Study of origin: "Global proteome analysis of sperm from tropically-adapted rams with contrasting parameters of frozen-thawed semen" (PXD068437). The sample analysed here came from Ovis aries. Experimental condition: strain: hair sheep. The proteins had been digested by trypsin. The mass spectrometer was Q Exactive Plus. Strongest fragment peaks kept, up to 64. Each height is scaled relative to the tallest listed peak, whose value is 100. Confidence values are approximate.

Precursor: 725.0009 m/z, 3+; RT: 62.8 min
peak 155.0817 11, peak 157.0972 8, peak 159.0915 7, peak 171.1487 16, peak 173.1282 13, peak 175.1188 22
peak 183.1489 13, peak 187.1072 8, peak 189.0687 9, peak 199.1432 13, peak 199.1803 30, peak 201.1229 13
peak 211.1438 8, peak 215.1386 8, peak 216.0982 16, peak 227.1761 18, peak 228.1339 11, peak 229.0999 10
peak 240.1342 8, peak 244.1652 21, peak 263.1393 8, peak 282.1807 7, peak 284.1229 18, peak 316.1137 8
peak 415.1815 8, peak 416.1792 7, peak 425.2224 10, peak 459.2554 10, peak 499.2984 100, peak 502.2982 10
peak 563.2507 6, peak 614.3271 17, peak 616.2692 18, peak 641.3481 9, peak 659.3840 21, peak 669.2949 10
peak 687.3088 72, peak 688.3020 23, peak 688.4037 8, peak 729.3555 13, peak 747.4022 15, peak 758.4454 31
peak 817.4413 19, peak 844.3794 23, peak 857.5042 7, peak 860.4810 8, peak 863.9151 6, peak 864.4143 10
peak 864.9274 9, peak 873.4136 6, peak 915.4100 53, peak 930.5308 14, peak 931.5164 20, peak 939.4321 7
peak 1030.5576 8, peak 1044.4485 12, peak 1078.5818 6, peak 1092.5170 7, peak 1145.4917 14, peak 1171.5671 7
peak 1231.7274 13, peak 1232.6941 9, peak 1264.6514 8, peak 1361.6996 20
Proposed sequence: HSDYLAPMLTEADDDPLGGR
Reliability: 99%
Other possibilities: nothing close
Modified residues: none | Chemical formula: C92H141N25O34S | Calculated monoisotopic mass: 2171.9793 Da | Precursor mass error: +0.7 ppm | Bond coverage: 10 of 19 | Source protein: Outer dense fiber protein 3B (JEQ12_015278, A0A836AIE9) | Precursor neutral mass: 2171.981 Da | Stretches of unproven order: H1-L5, P7-M8, E11-A12, P16-G19
Peak annotations:
| m/z | ion |
|---|---|
| 175.1188 | y1 |
| 228.1339 | int(LGG) |
| 282.1807 | int(LAP) |
| 316.1137 | int(EAD) |
| 499.2984 | y5 |
| 614.3271 | y6 |
| 616.2692 | b5 |
| 669.2949 | b6-H2O |
| 687.3088 | b6 |
| 729.3555 | y7 |
| 844.3794 | y8 |
| 915.4100 | b8 |
| 1044.4485 | y10 |
| 1145.4917 | y11 |